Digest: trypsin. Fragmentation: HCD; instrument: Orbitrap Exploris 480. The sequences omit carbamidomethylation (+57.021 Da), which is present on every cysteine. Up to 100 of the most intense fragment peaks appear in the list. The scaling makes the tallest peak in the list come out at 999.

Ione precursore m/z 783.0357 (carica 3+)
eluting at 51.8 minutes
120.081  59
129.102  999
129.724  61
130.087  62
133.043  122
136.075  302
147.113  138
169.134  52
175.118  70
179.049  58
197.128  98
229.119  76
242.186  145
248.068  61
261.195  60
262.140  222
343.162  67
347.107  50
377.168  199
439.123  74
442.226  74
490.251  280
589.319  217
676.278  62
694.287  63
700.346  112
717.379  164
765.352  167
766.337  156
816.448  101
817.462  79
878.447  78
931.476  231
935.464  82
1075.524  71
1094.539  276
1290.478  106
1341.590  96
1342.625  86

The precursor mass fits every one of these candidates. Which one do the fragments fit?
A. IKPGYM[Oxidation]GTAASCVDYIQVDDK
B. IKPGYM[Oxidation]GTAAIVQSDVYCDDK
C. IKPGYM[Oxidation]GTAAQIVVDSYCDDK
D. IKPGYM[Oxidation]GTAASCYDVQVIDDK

D, peptide IKPGYM[Oxidation]GTAASCYDVQVIDDK.

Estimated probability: 98%
Explained peaks: y1-H2O 129.10; imm Y 136.08; y4 490.25; y9 1094.54; y8 931.48; y2 262.14; y5 589.32; y3 377.17; y6 717.38; b14 2+ 766.34; b2 242.19; y1 147.11; imm C(cam) 133.04; y6-NH3 700.35; y7 816.45; y11 1341.59; b9 935.46; internal-ID 229.12; b11-H2O 1075.52; internal-DVQ 343.16; y1-NH3 130.09; internal-SC 248.07